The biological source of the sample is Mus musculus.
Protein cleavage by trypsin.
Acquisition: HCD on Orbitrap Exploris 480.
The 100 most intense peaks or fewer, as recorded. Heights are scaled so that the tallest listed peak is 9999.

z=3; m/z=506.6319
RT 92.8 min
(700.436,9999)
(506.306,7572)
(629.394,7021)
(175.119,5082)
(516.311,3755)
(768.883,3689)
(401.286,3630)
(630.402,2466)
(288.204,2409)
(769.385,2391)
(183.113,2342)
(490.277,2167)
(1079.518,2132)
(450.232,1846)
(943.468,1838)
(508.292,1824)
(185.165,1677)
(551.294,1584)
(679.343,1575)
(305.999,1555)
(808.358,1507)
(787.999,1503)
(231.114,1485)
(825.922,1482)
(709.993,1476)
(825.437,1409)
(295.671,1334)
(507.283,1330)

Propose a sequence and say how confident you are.
EHKLPNVALDLLR
Confidence: almost certain, 99%
Also possible: -

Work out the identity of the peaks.
y1 = 175.119; y2 = 288.204; y3 = 401.286; b4-H2O = 490.277; b4 = 508.292; y4 = 516.311; y5 = 629.394; y5 iso1 = 630.402; y6 = 700.436

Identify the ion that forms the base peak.
m/z: 700.436 | Ion: y6 | Description: the last 6 residues (ALDLLR), charge 1+

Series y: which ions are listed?
y1, y2, y3, y4, y5 and y6.

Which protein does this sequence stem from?
Myb-binding protein 1A (Mybbp1a, Q7TPV4), residues 259 to 271.